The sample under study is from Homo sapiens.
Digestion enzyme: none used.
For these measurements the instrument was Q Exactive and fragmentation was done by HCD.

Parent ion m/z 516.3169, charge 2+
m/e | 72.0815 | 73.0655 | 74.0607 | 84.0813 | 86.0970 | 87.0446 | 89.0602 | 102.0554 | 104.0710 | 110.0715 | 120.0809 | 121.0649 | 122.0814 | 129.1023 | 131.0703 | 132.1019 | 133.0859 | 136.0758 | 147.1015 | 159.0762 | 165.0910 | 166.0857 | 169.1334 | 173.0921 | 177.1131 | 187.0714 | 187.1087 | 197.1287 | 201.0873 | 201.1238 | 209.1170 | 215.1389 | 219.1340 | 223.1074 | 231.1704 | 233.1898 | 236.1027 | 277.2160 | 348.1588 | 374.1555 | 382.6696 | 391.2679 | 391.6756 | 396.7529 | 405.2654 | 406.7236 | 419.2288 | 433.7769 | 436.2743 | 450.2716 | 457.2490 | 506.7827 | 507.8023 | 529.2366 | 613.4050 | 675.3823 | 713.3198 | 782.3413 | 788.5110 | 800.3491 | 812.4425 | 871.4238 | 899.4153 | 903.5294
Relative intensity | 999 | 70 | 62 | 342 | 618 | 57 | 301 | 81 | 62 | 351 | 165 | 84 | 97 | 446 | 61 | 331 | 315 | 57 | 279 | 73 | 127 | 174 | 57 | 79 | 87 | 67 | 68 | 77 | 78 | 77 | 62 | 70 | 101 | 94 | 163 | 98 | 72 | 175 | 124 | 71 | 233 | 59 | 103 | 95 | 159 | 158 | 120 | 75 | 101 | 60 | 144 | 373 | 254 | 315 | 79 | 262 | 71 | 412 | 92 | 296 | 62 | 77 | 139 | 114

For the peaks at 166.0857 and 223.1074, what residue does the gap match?
Taking the difference yields 57.0217, in agreement with glycine (G), residue mass 57.0215.

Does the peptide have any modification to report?
No, nothing to report.

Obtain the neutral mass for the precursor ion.
The m/z less the proton mass (1.00728), all multiplied by 2, is 1030.619 Da.

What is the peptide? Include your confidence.
KDKKLPVGF (prob. 99%)

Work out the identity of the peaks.
166.0857 [y1]; 223.1074 [y2]; 419.2288 [y4]; 903.5294 [y8]; 613.4050 [b5]; 405.2654 [b7(2+)]; 433.7769 [b8(2+)]; 396.7529 [b7-NH3(2+)]; 507.8023 [prec-NH3(2+)]; 72.0815 [V immonium]; 84.0813 [K-NH3 immonium]; 86.0970 [L/I immonium]; 120.0809 [F immonium]

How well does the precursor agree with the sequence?
The error is +1.7 ppm, given a calculated m/z of 516.3160.

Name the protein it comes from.
Hexokinase-1 (HK1, P19367), residues 144 to 152.

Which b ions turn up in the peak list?
b5, b7 and b8.

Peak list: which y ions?
y1, y2, y4 and y8.